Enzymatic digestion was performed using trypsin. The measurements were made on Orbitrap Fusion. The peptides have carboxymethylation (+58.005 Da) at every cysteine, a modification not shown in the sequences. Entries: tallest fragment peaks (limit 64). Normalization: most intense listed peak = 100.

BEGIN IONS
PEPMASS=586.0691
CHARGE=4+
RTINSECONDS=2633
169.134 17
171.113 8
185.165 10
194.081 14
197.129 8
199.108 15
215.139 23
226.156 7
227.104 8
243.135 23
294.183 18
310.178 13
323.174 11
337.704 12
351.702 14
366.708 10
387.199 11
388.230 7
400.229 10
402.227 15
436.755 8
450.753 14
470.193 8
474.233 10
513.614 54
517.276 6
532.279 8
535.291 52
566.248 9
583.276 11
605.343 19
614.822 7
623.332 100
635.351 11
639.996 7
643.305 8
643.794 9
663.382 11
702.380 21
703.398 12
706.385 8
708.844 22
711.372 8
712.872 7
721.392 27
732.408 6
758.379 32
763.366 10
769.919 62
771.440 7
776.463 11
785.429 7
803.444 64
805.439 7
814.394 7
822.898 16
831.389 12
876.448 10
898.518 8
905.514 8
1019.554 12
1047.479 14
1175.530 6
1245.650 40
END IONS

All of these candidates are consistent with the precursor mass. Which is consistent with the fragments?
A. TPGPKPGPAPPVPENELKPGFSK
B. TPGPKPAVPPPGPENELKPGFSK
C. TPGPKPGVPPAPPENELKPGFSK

Option A, TPGPKPGPAPPVPENELKPGFSK.

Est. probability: 0.99
Peak annotations: 169.134 -> int PV-CO, 171.113 -> a2, 197.129 -> int PV, 199.108 -> b2, 215.139 -> int EL-CO, 226.156 -> int PK, 227.104 -> int PE, 243.135 -> int EL, 294.183 -> int PPV, 323.174 -> int PGPA, 366.708 -> b8++, 402.227 -> b9++, 450.753 -> b10++, 470.193 -> int PENE, 513.614 -> y14+++, 517.276 -> y5-H2O, 535.291 -> y5, 583.276 -> int PENEL, 614.822 -> y11-NH3++, 623.332 -> y11++, 635.351 -> b7, 663.382 -> y6, 711.372 -> int PENELK, 712.872 -> y13-NH3++, 721.392 -> y13++, 732.408 -> b8, 769.919 -> y14++, 776.463 -> y7, 785.429 -> b9-H2O, 803.444 -> b9, 805.439 -> y15++, 905.514 -> y8, 1019.554 -> y9, 1245.650 -> y11